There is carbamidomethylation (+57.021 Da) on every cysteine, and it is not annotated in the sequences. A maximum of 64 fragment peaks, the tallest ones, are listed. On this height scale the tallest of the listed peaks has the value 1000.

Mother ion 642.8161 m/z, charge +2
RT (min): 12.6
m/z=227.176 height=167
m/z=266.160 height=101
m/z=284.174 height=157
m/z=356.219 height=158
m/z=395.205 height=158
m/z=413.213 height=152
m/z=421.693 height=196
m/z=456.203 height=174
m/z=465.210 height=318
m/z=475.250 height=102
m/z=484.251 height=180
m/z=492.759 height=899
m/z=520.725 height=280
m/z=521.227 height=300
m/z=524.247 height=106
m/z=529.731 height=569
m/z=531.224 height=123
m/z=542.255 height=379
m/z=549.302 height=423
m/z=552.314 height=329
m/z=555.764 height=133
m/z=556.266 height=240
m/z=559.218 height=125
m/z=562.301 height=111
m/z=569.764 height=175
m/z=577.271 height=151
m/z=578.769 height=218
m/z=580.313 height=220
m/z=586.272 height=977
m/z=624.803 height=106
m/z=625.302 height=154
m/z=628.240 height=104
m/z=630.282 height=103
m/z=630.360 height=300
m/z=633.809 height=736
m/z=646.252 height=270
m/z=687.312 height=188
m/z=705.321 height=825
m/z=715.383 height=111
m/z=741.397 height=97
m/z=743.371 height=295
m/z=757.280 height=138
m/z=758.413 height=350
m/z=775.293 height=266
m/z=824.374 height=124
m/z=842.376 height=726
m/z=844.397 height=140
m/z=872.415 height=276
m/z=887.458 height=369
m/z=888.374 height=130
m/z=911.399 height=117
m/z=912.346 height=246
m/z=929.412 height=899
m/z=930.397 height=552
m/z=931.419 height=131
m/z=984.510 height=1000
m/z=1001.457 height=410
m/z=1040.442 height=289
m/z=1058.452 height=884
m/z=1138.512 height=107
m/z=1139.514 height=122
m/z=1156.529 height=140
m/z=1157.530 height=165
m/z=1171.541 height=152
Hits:
1. LLESHYEEHK (prob. 50%)
2. ILESHYEEHK (prob. 50%)
Leucine and isoleucine cannot be told apart here.
Observed mass: 1283.618 Da
Assignments for the leading candidate: 227.176: b2, 266.160: y2-H2O, 284.174: y2, 356.219: b3, 395.205: y3-H2O, 413.213: y3, 421.693: y6++, 456.203: y7-H2O++, 465.210: y7++, 520.725: y8-H2O++, 521.227: y8-H2O++ 13C, 524.247: y4-H2O, 529.731: y8++, 542.255: y4, 552.314: a5, 559.218: internal HYEE, 562.301: b5-H2O, 569.764: b9++, 577.271: y9-H2O++, 580.313: b5, 586.272: y9++, 633.809: precursor-H2O++, 687.312: y5-H2O, 705.321: y5, 743.371: b6, 824.374: y6-H2O, 842.376: y6, 872.415: b7, 911.399: y7-H2O, 929.412: y7, 1001.457: b8, 1040.442: y8-H2O, 1058.452: y8, 1138.512: b9, 1139.514: b9 13C, 1171.541: y9

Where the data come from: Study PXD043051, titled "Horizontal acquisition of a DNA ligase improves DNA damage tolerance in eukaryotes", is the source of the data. The sample derives from Adineta vaga. Experimental condition: material: whole animal soluble protein extract. Cleavage enzyme: trypsin. Instrument used: timsTOF Pro.